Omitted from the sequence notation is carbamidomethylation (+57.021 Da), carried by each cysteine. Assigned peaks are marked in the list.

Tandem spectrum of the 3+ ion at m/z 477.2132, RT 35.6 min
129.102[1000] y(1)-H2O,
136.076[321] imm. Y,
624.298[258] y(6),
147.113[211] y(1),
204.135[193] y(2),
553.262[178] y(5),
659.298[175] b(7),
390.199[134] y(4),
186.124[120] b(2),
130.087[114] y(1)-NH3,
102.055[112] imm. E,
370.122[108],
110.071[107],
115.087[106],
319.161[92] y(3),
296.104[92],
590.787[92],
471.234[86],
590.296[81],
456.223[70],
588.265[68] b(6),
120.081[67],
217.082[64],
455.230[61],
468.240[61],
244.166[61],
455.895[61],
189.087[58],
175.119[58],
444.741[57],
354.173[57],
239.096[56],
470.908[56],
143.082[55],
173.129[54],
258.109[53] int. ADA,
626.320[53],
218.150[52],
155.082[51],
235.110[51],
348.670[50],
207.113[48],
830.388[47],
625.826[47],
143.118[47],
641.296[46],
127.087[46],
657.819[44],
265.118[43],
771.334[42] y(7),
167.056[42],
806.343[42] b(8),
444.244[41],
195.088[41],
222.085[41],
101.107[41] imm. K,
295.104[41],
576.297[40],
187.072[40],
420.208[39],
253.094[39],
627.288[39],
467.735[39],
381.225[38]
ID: GKSEADAM[Oxidation]AYADGK
Chance of being right: 99%
Other contenders: none
Modified residues: oxidation on M8
Formula: C58H92N16O24S
Monoisotopic mass: 1428.6191 Da
Error: -0.9 ppm
Matched intensity: 54%
Backbone bonds with an ion: 9 of 13
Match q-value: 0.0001
Observed mass: 1428.618 Da
Residues the ladder does not order: G1-K2, S3-D6

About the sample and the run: The digestion used trypsin. Fragmentation was carried out by HCD, with Orbitrap Exploris 480 as the instrument.